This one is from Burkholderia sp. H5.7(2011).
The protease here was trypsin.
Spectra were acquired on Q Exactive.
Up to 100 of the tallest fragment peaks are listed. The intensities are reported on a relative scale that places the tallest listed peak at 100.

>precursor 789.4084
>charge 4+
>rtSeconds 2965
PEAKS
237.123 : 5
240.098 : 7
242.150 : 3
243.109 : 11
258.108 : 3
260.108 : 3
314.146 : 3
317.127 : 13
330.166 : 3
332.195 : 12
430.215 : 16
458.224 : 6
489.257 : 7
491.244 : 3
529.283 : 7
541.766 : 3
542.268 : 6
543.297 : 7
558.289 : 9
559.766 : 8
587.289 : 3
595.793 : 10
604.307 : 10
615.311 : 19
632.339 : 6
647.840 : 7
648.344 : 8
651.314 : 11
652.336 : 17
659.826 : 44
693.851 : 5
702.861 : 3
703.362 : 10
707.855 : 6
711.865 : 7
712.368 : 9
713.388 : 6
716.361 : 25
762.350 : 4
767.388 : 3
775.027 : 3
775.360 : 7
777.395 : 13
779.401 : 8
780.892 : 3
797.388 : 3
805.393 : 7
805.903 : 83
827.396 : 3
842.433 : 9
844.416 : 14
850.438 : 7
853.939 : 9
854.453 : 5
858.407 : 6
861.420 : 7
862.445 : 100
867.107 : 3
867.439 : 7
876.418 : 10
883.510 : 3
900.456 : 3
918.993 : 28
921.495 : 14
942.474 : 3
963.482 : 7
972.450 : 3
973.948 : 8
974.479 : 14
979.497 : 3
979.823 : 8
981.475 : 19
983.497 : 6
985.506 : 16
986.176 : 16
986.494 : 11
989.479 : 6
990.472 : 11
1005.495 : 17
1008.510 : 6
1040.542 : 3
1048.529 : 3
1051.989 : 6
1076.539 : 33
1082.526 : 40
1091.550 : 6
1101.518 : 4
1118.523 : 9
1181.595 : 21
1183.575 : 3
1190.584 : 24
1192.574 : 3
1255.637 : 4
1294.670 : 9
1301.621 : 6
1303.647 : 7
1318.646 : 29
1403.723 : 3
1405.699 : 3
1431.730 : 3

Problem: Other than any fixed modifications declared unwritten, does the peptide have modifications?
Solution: Negative.

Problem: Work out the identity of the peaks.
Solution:
y3	332.195
y5	558.289
y6	615.311
y7	716.361
y8	844.416
y9	981.475
y9++	491.244
y10	1082.526
y10++	541.766
y11	1181.595
y12	1294.670
y12++	647.840
y13++	711.865
y14++	777.395
y15++	805.903
y16++	862.445
y17++	918.993
y25+++	942.474
y26+++	985.506
b3	330.166
b4	458.224
b6	713.388
b7	842.433
b8	1005.495
b9	1076.539
b10	1190.584
b10++	595.793
b11	1318.646
b11++	659.826
b12	1431.730
y8-NH3	827.396
y9-H2O	963.482
y13-NH3	1405.699
y13-H2O++	702.861
y13-NH3++	703.362
y15-NH3++	797.388
y16-NH3++	853.939
b10-NH3++	587.289
b11-NH3	1301.621
b11-NH3++	651.314
b12-NH3++	707.855
a12	1403.723
internal EQ-H2O	240.098
internal QI	242.150
internal NQ	243.109
internal EQ	258.108
internal MQ	260.108
internal ANQ	314.146
internal GMQ	317.127
internal LGMQ	430.215
y12++ isotope	648.344
y13++ isotope	712.368

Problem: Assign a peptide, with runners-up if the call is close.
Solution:
1) SIEQVREYANQILGMQLVTHQTGPEGQK, 99%

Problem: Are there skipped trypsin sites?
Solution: No cut occurred after R6, so the count is 1.

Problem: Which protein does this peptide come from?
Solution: Succinate--CoA ligase [ADP-forming] subunit beta (sucC, A0ABN5CS22, Burkholderia cepacia), residues 65 to 92; number of other genes with the same peptide: 1.